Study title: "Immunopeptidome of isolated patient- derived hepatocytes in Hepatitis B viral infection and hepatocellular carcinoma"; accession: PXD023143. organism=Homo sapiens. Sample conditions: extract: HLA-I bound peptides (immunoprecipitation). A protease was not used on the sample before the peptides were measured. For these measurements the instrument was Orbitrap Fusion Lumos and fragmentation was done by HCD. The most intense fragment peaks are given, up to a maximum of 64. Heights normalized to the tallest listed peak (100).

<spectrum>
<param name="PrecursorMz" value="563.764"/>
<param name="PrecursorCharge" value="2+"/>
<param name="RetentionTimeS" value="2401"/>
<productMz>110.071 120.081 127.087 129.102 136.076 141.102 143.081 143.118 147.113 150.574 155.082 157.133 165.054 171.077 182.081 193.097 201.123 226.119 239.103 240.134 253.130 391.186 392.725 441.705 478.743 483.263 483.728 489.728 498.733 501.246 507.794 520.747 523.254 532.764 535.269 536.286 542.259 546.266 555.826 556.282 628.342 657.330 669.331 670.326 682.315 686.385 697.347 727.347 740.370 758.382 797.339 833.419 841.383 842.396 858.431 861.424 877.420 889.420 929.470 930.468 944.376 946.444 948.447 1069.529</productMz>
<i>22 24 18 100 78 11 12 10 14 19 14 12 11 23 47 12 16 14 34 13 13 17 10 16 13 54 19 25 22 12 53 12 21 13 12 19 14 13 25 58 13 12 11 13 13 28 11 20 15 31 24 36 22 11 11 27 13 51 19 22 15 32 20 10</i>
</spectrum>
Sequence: GDINGFSAM(ox)AK (prob. 90%)
Intensity explained: 17%
Cleavages seen: 5 of 10
Protein: Alpha-aminoadipic semialdehyde synthase, mitochondrial (AASS, Q9UDR5)
Location: 862-872
Species: Homo sapiens
Precursor neutral mass: 1125.513 Da
Peaks accounted for: 147.113 -> y1 | 523.254 -> y5 | 670.326 -> y6 | 727.347 -> y7 | 841.383 -> y8 | 129.102 -> y1-18 | 201.123 -> y2-17 | 253.130 -> y5-18^2 | 120.081 -> imm F